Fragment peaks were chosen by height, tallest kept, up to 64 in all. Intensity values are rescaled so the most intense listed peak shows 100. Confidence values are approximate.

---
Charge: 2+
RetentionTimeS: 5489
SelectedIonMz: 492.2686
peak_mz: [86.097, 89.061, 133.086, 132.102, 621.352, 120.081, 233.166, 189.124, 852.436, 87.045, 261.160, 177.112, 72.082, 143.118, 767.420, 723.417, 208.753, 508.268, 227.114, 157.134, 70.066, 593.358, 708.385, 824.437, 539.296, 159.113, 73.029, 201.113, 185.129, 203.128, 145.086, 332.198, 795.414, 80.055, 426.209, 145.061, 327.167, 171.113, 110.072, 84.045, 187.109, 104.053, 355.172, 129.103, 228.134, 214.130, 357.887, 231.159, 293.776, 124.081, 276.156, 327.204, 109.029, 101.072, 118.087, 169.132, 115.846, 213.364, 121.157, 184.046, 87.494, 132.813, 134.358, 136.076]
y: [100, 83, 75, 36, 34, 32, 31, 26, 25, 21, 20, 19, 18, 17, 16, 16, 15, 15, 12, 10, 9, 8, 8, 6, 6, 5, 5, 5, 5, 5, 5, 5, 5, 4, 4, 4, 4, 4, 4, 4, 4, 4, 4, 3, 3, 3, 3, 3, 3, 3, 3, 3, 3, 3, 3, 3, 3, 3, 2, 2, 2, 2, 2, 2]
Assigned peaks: 86.10 is imm L/I; 120.08 is imm F; 132.10 is y1+; 171.11 is y2-H2O+; 189.12 is y2+; 214.13 is b2+; 276.16 is y3+; 508.27 is b4+; 593.36 is a5+; 621.35 is b5+; 708.39 is b6+; 767.42 is a7+; 795.41 is b7+; 852.44 is b8+
Putative peptide: GRFFLSSGL - very strong, 99%
Formula: C46H70N12O12
Intensity explained: 40%
Cleavages seen: 6 of 8
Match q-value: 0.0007
Protein match: Transmembrane protein 43 (TMEM43, Q9BTV4)
Order taken from the database: G1-R2
Likely co-fragmented peptide: FLALLAGAHA [z=2] - 227.11 is y2+; 261.16 is b2+; 332.20 is b3+; 355.17 is y4+; 426.21 is y5+; 539.30 is y6+; 723.42 is y8+

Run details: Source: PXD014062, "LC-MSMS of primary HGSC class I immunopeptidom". The sample originates from Homo sapiens. Data were acquired on peptides that had not been treated with a protease. Mass spectrometer used: Q Exactive HF.